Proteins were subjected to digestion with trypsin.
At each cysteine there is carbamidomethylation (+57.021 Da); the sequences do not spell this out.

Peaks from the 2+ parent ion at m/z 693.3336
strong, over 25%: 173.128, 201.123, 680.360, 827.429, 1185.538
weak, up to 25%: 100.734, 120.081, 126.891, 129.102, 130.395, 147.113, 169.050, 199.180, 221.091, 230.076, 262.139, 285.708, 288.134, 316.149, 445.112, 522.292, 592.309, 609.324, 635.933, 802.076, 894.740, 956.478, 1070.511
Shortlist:
1. SLN[Deamidated]NQ[Deamidated]FASFIDK | 85%
2. SLN[Deamidated]N[Deamidated]QFASFIDK | 10%
The doubt is over which residue is modified.
Modified residues: deamidation on N3 and deamidation on Q5; Elemental formula: C62H92N14O22; Precursor mass error: +1.1 ppm; Bond coverage: 9 of 11; Stretches of unproven order: S1-L2, F9-I10
Peak assignments (top candidate): {"F immonium": 120.081, "y1-H2O": 129.102, "y1": 147.113, "a2": 173.128, "b2": 201.123, "internal N[Deamidated]N": 230.076, "y2": 262.139, "b3": 316.149, "y4": 522.292, "y5": 609.324, "y6": 680.360, "y7": 827.429, "y8": 956.478, "y9": 1070.511, "y10": 1185.538}